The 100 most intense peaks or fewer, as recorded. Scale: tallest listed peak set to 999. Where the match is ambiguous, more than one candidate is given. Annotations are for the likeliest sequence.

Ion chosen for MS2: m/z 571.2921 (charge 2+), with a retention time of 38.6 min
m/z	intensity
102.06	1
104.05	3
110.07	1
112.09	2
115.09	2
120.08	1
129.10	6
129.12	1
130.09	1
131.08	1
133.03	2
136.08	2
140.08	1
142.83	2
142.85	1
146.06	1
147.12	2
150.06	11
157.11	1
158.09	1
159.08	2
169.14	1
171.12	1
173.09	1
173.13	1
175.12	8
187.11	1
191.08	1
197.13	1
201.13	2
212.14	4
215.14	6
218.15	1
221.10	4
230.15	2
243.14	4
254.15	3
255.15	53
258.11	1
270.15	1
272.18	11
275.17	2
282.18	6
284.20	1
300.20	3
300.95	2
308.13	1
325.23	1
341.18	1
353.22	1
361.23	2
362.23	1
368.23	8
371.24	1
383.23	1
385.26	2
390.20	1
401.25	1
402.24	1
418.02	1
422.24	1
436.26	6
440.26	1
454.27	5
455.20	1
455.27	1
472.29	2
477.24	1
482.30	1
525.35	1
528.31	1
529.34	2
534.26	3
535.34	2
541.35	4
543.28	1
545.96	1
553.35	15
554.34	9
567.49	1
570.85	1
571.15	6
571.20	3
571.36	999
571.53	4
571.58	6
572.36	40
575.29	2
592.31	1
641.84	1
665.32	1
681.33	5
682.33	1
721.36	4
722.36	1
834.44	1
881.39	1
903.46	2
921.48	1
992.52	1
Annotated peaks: y1 +M = 150.06 | y2 +A = 221.10 | y3 +S = 308.13 | b5 = 592.31 | b6 +E = 721.36 | b7 +I = 834.44 | b8 +S = 921.48 | b9 +A = 992.52 | b5-NH3 = 575.29 | b8-H2O = 903.46 | imm(E) = 102.06 | imm(M) = 104.05 | imm(Y) = 136.08 | b6 isotope = 722.36
Likeliest peptide: KYTAQEISAM
How sure: 0.65
Precursor neutral mass: 1140.570 Da

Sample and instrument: The sample: material: bacterial cells; medium: meat simulation medium; time: exponential growth phase. The proteins were cleaved with trypsin. Fragmentation by HCD; spectra measured on Q Exactive HF-X.